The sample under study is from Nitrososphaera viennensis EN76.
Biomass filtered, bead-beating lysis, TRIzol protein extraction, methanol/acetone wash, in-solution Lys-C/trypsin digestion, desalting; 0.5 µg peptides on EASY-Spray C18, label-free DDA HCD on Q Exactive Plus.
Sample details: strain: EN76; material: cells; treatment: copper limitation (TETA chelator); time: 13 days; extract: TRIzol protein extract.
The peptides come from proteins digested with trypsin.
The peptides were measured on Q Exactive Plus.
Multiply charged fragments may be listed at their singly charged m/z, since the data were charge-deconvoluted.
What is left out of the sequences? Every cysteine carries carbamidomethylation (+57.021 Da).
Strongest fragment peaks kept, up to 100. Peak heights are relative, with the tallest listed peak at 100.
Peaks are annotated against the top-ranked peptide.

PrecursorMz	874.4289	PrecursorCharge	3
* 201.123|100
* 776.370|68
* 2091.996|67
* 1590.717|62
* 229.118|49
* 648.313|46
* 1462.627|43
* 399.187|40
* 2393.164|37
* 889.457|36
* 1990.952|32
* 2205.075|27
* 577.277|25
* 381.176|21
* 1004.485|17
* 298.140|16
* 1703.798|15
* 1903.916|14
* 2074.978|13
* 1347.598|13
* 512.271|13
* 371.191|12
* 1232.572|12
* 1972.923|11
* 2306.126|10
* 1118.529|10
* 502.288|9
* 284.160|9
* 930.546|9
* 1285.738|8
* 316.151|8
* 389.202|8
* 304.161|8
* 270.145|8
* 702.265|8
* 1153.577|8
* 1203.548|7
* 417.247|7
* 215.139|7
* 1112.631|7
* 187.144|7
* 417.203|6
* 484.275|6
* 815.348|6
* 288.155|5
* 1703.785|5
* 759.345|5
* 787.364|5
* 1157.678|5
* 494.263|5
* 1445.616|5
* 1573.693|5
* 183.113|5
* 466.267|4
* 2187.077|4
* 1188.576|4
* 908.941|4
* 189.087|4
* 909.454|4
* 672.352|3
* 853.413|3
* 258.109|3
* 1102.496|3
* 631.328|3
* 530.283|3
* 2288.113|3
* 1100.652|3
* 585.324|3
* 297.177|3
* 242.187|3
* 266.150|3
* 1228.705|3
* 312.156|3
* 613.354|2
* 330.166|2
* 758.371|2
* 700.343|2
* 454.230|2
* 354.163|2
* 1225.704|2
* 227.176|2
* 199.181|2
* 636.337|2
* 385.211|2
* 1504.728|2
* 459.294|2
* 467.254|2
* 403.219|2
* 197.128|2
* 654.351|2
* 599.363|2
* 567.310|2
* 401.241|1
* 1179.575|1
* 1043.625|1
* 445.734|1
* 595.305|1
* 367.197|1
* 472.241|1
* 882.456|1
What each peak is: 304.161 y(2) +ER, 417.247 y(3) +L, 577.277 y(4) +C, 648.313 y(5) +A, 776.370 y(6) +Q, 889.457 y(7) +I, 1004.485 y(8) +D, 1118.529 y(9) +N, 1232.572 y(10) +N, 1347.598 y(11) +D, 1462.627 y(12) +D, 1590.717 y(13) +K, 1703.798 y(14) +I, 908.941 y(15)^2+ +L, 1903.916 y(16) +S, 1990.952 y(17) +S, 2091.996 y(18) +T, 2306.126 y(20) +TL, 1153.577 y(20)^2+, 2393.164 y(21) +S, 229.118 b(2) +DL, 316.151 b(3) +S, 417.203 b(4) +T, 530.283 b(5) +L, 631.328 b(6) +T, 758.371 y(6)-18, 759.345 y(6)-17, 1573.693 y(13)-17, 1972.923 y(17)-18, 2074.978 y(18)-17, 2187.077 y(19)-18, 2288.113 y(20)-18, 1188.576 y(21)-17^2+, 298.140 b(3)-18, 399.187 b(4)-18, 512.271 b(5)-18, 201.123 a(2), 288.155 a(3), 389.202 a(4), 502.288 a(5), 187.144 internal TL-28, 189.087 internal ST, 197.128 internal TL-18, 199.181 internal LI-28, 215.139 internal TL, 227.176 internal LI, 242.187 internal IK, 401.241 internal SSLI, 403.219 internal STLT, 472.241 internal IKDD
Putative peptide: DLSTLTSSLIKDDNNDIQACLER, high
Modifications: only the fixed ones
Formula: C107H181N31O43S
Mass error: -0.1 ppm
Backbone bonds with an ion: 20 of 22
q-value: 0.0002
Neutral mass: 2620.265 Da
Order taken from the database: D1-L2, E22-R23